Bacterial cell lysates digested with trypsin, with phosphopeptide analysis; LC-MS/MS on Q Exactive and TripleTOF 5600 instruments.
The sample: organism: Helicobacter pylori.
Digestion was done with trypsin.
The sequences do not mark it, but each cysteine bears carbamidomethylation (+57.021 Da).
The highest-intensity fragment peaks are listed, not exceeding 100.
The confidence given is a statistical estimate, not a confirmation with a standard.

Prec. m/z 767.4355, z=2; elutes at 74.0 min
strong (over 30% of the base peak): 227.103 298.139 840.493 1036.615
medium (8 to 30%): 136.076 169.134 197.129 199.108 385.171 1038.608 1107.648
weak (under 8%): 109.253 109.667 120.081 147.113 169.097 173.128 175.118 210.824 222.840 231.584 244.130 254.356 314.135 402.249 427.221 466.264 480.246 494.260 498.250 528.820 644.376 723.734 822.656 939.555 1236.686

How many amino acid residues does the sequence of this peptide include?
Length: 14 residues.

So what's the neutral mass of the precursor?
1532.856 Da; that is (m/z − 1.00728) times 2.

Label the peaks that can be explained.
175.118 -> y1; 402.249 -> y3; 644.376 -> y5; 840.493 -> y7; 939.555 -> y8; 1036.615 -> y9; 1107.648 -> y10; 1236.686 -> y11; 427.221 -> b4; 498.250 -> b5; 480.246 -> b5-H2O; 173.128 -> a2; 169.097 -> int AP; 169.134 -> int PV-CO; 197.129 -> int PV; 199.108 -> int PE-CO; 227.103 -> int PE; 298.139 -> int PEA; 314.135 -> int SPE; 385.171 -> int SPEA; 494.260 -> int PEAPV

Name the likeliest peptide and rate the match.
LSPEAPVPVLEVQR (very high, 99%)

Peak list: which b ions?
b4 and b5.

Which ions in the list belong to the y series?
y1, y3, y5, y7, y8, y9, y10 and y11.

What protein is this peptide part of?
Bifunctional protein HldE (hldE, O25529, Helicobacter pylori), residues 23 to 36.